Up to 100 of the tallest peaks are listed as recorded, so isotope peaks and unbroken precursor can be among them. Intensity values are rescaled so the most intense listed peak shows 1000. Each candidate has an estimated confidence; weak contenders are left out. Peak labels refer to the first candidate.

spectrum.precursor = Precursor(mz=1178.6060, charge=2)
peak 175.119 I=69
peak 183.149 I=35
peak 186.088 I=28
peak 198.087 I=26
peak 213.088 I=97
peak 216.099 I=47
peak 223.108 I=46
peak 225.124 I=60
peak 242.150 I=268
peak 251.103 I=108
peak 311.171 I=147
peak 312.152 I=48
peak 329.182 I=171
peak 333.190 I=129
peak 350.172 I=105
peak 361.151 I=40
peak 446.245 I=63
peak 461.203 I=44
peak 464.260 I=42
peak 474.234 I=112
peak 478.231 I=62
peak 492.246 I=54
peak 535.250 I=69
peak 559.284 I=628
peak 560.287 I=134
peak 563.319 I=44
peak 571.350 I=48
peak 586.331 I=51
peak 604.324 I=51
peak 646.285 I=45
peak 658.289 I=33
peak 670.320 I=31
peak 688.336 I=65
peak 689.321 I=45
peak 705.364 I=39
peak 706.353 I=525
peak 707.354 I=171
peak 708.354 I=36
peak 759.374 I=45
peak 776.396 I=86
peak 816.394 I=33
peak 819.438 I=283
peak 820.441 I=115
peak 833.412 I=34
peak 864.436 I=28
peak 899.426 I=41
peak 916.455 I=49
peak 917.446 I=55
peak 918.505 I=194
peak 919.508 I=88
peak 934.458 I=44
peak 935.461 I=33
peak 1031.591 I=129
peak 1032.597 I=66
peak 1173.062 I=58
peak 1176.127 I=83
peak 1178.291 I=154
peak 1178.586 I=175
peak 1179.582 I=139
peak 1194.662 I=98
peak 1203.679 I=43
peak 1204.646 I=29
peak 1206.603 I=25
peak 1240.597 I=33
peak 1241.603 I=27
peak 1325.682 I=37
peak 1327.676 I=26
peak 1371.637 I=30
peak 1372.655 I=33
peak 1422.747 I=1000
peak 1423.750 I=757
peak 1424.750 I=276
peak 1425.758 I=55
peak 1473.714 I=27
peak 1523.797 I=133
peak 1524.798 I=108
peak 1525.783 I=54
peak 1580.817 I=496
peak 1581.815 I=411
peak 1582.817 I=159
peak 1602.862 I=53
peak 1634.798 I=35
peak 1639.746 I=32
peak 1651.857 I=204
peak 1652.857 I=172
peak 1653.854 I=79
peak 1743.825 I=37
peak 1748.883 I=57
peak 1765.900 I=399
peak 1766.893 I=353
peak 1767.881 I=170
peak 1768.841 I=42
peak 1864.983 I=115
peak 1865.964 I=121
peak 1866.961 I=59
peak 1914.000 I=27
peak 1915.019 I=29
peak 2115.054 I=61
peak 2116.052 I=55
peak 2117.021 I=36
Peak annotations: y(1) = 175.119, y(3) = 333.190, y(5) = 559.284, y(6) = 706.353, y(7) = 819.438, y(8) = 918.505, y(9) = 1031.591, y(10) = 1194.662, y(12) = 1422.747, y(13) = 1523.797, y(14) = 1580.817, y(15) = 1651.857, y(16) = 1765.900, y(19) = 2115.054, b(2) = 242.150, b(3) = 329.182, b(4) = 492.246, b(6) = 705.364, b(7) = 776.396, b(8) = 833.412, b(9) = 934.458, y(6)-NH3 = 689.321, y(16)-NH3 = 1748.883, b(2)-NH3 = 225.124, b(3)-H2O = 311.171, b(3)-NH3 = 312.152, b(4)-H2O = 474.234, b(6)-NH3 = 688.336, b(7)-NH3 = 759.374, b(8)-NH3 = 816.394, b(9)-H2O = 916.455, b(9)-NH3 = 917.446, internal NA = 186.088, internal QS-H2O = 198.087, internal QS = 216.099, internal SY-CO = 223.108, internal SY = 251.103, internal SYV = 350.172, internal QSYV = 478.231, y(5) M+1 = 560.287, y(6) M+1 = 707.354, y(6) M+2 = 708.354, y(7) M+1 = 820.441, y(8) M+1 = 919.508, b(9) M+1 = 935.461, y(9) M+1 = 1032.597, y(12) M+1 = 1423.750, y(12) M+2 = 1424.750, y(12) M+3 = 1425.758, y(13) M+1 = 1524.798, y(14) M+1 = 1581.815, y(14) M+2 = 1582.817, y(15) M+1 = 1652.857, y(15) M+2 = 1653.854, y(16) M+1 = 1766.893, y(19) M+1 = 2116.052
Assignment: LQSYVNAGTPMYLVIFPEGTR
Estimated confidence: 0.99
Not ruled out: none in contention
Modifications: none | Calculated monoisotopic mass: 2355.1933 Da | Precursor error: +1.8 ppm | Share of listed intensity explained: 79% | Cleavages seen: 16 of 20

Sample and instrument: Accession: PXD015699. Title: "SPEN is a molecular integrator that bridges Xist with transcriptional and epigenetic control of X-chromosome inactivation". Organism(s): Mus musculus. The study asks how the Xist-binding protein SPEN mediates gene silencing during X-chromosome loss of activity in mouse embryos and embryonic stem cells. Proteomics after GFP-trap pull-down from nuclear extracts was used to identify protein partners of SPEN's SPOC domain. Experimental condition: material: nuclear extract; extract: GFP-trap immunoprecipitate. Digestion of the proteins employed trypsin. The spectra come from Q Exactive HF-X, and fragmentation was by HCD.